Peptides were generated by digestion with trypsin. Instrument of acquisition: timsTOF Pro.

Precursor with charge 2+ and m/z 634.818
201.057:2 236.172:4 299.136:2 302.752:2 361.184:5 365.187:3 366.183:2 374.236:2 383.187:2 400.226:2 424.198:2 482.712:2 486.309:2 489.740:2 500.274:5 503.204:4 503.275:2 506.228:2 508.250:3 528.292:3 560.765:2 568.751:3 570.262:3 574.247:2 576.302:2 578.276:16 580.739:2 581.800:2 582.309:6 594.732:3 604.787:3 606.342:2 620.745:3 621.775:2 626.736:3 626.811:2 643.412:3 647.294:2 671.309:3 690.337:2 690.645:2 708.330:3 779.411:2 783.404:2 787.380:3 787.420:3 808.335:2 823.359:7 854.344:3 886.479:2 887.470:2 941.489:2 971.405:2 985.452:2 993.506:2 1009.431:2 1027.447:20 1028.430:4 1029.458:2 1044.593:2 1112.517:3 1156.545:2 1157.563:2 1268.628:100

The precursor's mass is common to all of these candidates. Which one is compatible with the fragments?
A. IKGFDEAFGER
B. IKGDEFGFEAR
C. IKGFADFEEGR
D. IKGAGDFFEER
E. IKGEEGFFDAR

A, i.e. IKGFDEAFGER.

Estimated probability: 0.99
Peak labels: y(3) = 361.18 | y(4) = 508.25 | y(10)(2+) = 578.28 | b(6) = 690.34 | y(6) = 708.33 | y(7) = 823.36 | y(9)-18 = 1009.43 | y(9) = 1027.45 | precursor = 1268.63